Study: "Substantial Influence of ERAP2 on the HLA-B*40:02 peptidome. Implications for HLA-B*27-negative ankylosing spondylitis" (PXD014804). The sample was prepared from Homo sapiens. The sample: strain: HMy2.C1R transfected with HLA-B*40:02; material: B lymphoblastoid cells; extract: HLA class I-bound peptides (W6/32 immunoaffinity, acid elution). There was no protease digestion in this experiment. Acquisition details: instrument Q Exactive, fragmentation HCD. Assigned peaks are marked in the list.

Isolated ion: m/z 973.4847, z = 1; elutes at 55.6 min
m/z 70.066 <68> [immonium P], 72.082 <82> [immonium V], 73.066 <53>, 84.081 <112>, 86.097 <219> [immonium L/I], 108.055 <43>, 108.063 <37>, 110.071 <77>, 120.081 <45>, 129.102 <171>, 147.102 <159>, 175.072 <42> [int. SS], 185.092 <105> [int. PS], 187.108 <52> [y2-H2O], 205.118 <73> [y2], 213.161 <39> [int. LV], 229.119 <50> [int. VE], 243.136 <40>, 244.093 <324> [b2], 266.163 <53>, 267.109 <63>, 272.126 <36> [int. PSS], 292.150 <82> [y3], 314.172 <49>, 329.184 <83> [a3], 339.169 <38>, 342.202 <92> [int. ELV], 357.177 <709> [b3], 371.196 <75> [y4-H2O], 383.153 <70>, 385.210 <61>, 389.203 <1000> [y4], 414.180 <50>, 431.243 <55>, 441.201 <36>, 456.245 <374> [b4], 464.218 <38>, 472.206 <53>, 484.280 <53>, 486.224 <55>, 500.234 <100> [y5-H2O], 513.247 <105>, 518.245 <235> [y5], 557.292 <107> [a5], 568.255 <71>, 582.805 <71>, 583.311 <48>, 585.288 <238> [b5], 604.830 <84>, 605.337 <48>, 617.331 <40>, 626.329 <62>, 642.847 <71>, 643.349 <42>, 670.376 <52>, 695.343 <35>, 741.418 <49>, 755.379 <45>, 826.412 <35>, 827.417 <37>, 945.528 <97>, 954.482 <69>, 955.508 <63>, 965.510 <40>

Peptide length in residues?
Number of residues: 9.

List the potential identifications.
NELVEPSSV
How sure: 99%

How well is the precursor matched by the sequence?
From the calculated m/z, 973.4837, an error of +1.1 ppm follows.

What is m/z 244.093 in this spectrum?
Ion: b2. m/z: 244.093. Corresponds to the first 2 residues (NE), charge 1+.

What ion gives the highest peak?
The m/z 389.203 peak is y4, meaning the last 4 residues (PSSV), charge 1+.

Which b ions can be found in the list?
b2, b3, b4 and b5.